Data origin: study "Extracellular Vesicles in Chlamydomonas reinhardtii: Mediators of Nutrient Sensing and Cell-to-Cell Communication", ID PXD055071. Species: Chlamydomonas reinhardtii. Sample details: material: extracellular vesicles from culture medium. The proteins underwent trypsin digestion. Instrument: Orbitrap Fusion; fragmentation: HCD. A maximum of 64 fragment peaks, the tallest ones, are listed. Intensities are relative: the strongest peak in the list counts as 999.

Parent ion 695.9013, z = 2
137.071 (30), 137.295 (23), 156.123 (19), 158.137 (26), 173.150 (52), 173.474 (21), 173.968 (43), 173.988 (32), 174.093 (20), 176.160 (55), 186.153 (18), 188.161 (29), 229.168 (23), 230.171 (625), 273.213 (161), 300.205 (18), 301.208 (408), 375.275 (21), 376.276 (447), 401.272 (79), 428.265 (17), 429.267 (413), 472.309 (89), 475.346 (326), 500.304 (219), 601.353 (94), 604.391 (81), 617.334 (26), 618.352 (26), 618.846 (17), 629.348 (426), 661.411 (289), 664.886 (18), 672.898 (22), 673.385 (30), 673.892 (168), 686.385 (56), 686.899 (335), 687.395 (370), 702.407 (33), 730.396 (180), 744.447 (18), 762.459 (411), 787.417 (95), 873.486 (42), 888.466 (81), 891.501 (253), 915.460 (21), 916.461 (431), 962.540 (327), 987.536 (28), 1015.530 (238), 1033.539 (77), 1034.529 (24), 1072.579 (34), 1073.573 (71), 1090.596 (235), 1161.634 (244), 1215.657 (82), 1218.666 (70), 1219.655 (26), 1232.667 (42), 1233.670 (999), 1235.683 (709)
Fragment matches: 376.276 = y1; 475.346 = y2; 604.391 = y3; 661.411 = y4; 762.459 = y5; 891.501 = y6; 962.540 = y7; 1090.596 = y8; 301.208 = b1; 429.267 = b2; 500.304 = b3; 629.348 = b4; 730.396 = b5; 787.417 = b6; 916.461 = b7; 1015.530 = b8; 744.447 = y5-H2O; 873.486 = y6-H2O; 1072.579 = y8-H2O; 1073.573 = y8-NH3; 273.213 = a1; 401.272 = a2; 472.309 = a3; 601.353 = a4; 888.466 = a7; 987.536 = a8; 686.899 = precursor-H2O(2+); 687.395 = precursor-NH3(2+); 230.171 = whole tag
Call: (tmt)-AQAETGEVK(tmt) [very high]
PTMs: a TMT 6/10/11-plex tag on the N-terminus and a TMT 6/10/11-plex tag on K9; Monoisotopic mass: 1389.7869 Da; Error: +0.8 ppm; Explained intensity: 68%; Cleavages seen: 8 of 8; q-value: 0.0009; From protein: Ribulose bisphosphate carboxylase large chain (rbcL, P00877); Order not shown by the fragments: none